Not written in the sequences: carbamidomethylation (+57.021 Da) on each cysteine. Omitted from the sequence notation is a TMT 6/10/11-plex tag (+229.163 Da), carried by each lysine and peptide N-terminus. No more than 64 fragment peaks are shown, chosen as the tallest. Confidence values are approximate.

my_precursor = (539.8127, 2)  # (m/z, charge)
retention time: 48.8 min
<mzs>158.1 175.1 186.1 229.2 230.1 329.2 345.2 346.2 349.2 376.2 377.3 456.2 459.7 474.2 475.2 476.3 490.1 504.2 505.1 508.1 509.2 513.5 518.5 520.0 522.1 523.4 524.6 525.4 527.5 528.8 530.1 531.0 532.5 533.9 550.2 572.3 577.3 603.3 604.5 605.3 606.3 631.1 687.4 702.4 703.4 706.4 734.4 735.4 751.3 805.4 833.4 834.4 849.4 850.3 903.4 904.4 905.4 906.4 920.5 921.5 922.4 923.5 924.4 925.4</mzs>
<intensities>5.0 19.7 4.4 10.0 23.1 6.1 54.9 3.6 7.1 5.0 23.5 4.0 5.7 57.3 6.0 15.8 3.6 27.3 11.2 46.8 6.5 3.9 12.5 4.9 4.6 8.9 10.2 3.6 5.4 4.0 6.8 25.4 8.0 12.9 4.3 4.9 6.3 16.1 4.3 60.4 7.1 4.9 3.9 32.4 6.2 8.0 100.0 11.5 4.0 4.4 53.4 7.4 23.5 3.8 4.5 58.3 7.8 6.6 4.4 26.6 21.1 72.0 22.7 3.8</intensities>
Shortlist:
1. FVEQ[+0.9840]VAR (99%)
Modifications: deamidation on Q4
Theoretical neutral mass: 1077.6021 Da
Error: +8.1 ppm
Explained intensity: 58%
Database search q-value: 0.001
Protein match: Collagen alpha-2(VI) chain (COL6A2, P12110)
Neutral mass: 1077.611 Da
Order taken from the database: none
Fragment annotation:
158.1,y1-NH3+
175.1,y1+
229.2,y2-NH3+
345.2,y3+
349.2,a1+
377.3,b1+
456.2,y4-H2O+
474.2,y4+
475.2,y4+ iso1
476.3,b2+
531.0,p-H2O++
577.3,a3+
603.3,y5+
604.5,y5+ iso1
605.3,b3+
606.3,b3+ iso1
702.4,y6+
703.4,y6+ iso1
706.4,a4+
734.4,b4+
735.4,b4+ iso1
833.4,b5+
834.4,b5+ iso1
904.4,b6+
905.4,b6+ iso1

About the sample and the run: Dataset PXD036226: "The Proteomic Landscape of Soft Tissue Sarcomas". The sample is from Homo sapiens. The sample: material: formalin-fixed paraffin-embedded tumour tissue; clinical group: soft tissue sarcoma; mixed: 10 sarcoma patient samples plus pooled reference; fraction: high-pH fraction 04. Cleaved with trypsin. Instrument and fragmentation method: Orbitrap Fusion Lumos, CID. Fragment m/z values are accurate only to about 0.5.